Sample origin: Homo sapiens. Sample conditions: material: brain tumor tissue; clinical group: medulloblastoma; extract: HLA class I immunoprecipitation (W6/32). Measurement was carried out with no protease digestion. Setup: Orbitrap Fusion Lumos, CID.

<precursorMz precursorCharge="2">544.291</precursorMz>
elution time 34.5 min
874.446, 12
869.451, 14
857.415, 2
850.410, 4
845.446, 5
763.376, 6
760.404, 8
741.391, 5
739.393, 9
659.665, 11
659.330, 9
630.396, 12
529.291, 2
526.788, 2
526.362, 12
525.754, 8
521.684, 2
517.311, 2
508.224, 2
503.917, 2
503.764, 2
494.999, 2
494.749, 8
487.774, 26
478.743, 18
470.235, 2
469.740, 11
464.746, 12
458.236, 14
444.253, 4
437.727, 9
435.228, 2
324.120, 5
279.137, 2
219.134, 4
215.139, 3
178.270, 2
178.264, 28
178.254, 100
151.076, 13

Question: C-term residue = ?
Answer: L/I, leucine or isoleucine.

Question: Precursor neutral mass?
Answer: 1086.567 Da = 2 × (m/z − 1.00728).

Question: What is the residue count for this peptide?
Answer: Residue count: 9.

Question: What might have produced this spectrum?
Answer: LEQDRVQSL
Match confidence: 0.95

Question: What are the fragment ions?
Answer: y2 = 219.134, y7 = 845.446, b6 = 741.391, b7 = 869.451, b7^2 = 435.228, b8^2 = 478.743, b8-18^2 = 469.740, b8-17^2 = 470.235, a2 = 215.139